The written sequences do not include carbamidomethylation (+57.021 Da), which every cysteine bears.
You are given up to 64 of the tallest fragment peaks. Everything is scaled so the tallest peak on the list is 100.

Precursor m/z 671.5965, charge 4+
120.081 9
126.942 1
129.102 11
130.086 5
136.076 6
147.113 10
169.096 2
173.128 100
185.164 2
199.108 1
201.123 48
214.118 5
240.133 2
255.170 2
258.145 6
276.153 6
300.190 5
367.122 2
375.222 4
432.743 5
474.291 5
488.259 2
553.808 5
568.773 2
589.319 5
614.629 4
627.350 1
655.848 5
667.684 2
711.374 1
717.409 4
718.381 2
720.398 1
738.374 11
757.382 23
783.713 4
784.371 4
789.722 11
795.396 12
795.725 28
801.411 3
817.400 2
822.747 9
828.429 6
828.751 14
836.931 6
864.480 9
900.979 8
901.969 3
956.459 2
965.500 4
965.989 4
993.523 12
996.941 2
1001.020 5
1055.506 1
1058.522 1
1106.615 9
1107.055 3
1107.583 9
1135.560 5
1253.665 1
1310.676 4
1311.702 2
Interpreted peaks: y1 +K at 147.113; y2 +E at 276.153; y3 +V at 375.222; y4 +V at 474.291; y5 +D at 589.319; y6 +K at 717.409; y7 +F at 864.480; y7++ at 432.743; y8 +E at 993.523; y9 +L at 1106.615; y9++ at 553.808; y10 +F at 1253.665; y10++ at 627.350; y11++ +G at 655.848; y13++ +YQ at 801.411; y14++ +A at 836.931; y15++ +K at 900.979; y16++ +E at 965.500; y17++ +A at 1001.020; y17+++ at 667.684; y18++ +D at 1058.522; y19++ +P at 1107.055; y19+++ at 738.374; y20++ +G at 1135.560; y20+++ at 757.382; y21+++ +N at 795.396; y22+++ +V at 828.429; b2 +SL at 201.123; b3 +V at 300.190; y1-H2O at 129.102; y1-NH3 at 130.086; y2-H2O at 258.145; y8-H2O++ at 488.259; y12-NH3++ at 711.374; a2 at 173.128; internal VN at 214.118; imm F at 120.081; imm Y at 136.076; y21+++ isotope at 795.725
Suggested sequence: SLVNGPDAEKAYQGFLEFKDVVEK (confidence 0.99)
Mods: none
Molecular formula: C122H187N29O39
Monoisotopic mass: 2682.3541 Da
Precursor error: +1.0 ppm
Matched intensity: 81%
Bond coverage: 21 of 23
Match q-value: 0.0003
Precursor neutral mass: 2682.357 Da

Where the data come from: Cleavage enzyme: trypsin. Precursors were fragmented using HCD.